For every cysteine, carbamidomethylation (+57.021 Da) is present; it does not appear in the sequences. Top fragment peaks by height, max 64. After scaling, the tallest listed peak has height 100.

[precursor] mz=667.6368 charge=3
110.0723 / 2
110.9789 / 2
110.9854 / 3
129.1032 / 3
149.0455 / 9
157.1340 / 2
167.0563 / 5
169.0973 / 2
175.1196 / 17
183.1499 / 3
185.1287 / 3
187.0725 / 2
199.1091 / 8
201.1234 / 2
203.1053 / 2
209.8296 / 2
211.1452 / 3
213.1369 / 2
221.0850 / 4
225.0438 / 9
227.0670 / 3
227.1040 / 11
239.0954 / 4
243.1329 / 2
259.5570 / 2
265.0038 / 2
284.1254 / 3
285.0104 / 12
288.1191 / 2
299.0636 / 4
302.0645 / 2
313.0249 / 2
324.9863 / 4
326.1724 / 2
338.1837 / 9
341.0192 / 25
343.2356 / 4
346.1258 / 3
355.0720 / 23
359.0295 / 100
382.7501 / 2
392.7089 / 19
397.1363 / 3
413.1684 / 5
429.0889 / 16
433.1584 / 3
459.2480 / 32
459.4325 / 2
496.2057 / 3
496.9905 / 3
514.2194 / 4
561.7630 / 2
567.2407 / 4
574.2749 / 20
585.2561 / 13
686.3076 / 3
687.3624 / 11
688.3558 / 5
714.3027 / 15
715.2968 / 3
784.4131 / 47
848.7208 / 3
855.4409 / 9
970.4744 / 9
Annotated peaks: y6 at 784.4131; y3 at 459.2480; y4 at 574.2749; y6 2+ at 392.7089; y1 at 175.1196; b7 at 714.3027; b6 at 585.2561; b2 at 227.1040; y5 at 687.3624; y7 at 855.4409; y8 at 970.4744; a2 at 199.1091; b4 at 413.1684; b5 at 514.2194; b6-H2O at 567.2407; internal TED at 346.1258; b3 at 284.1254; b5-H2O at 496.2057; internal STED at 433.1584; internal PL at 211.1452; internal PL-CO at 183.1499; imm. H at 110.0723; internal PLD at 326.1724; internal GET at 288.1191; internal EG at 187.0725; internal AP at 169.0973
Best hit: PEGETAESTEDAPLDFHR, probability 99%
Modifications: none
Formula: C84H125N23O34
Monoisotopic mass: 1999.8759 Da
Share of listed intensity explained: 47%
Cleavages seen: 13 of 17
Protein match: Alpha-protein kinase 1 (ALPK1, Q96QP1)

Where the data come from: Biological source: Homo sapiens. Fragmentation technique: HCD.